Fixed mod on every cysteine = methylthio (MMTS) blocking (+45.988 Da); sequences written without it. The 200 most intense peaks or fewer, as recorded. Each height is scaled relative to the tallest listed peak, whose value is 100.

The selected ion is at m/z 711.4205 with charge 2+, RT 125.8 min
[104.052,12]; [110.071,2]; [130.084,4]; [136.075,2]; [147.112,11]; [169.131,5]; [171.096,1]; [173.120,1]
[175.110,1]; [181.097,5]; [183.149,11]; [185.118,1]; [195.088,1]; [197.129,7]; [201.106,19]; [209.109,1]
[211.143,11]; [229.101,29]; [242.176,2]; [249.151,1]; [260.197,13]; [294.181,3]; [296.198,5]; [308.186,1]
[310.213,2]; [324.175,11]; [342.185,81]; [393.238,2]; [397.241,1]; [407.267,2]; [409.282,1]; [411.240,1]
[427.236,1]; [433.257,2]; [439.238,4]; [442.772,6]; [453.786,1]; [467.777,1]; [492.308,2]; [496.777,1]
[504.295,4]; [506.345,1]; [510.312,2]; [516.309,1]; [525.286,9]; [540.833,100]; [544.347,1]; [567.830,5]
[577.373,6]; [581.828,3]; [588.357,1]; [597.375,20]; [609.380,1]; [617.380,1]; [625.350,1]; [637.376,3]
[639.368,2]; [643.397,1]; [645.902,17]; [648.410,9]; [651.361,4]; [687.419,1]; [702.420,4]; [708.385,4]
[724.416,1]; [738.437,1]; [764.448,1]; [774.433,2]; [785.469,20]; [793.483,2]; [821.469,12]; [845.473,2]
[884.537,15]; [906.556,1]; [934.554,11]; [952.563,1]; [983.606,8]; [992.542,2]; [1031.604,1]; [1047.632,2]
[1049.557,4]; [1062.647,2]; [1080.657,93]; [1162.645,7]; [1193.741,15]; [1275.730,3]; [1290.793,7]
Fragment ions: 147.112 y1 +K, 260.197 y2 +L, 577.373 y5 +FGI, 648.410 y6 +A, 785.469 y7 +H, 393.238 y7^2, 884.537 y8 +V, 442.772 y8^2, 983.606 y9 +V, 492.308 y9^2, 1080.657 y10 +P, 540.833 y10^2, 1193.741 y11 +L, 597.375 y11^2, 1290.793 y12 +P, 645.902 y12^2, 229.101 b2 +MP, 342.185 b3 +L, 439.238 b4 +P, 637.376 b6 +VV, 774.433 b7 +H, 845.473 b8 +A, 992.542 b9 +F, 496.777 b9^2, 1049.557 b10 +G, 525.286 b10^2, 1162.645 b11 +I, 581.828 b11^2, 1275.730 b12 +L, 130.084 y1-NH3, 324.175 b3-H2O, 201.106 a2, 609.380 a6, 702.420 prec-H2O^2, 183.149 internal PL-CO, 197.129 internal PV, 211.143 internal PL, 296.198 internal PVV, 310.213 internal LPV, 407.267 internal PLPV, 409.282 internal LPVV, 433.257 internal PVVH, 504.295 internal PVVHA, 643.397 internal PLPVVH, 651.361 internal PVVHAF, 104.052 imm. M, 110.071 imm. H
Peptide call: MPLPVVHAFGILK, confident, 99%
Mods: none
Calculated mass: 1420.8265 Da
Share of listed intensity explained: 88%
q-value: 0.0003
Stretches of unproven order: none

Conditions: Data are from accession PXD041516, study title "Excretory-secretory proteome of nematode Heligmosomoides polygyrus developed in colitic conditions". Source species: Heligmosomoides polygyrus bakeri. The protease used was trypsin. Measurements were performed with LTQ Orbitrap Elite as the instrument.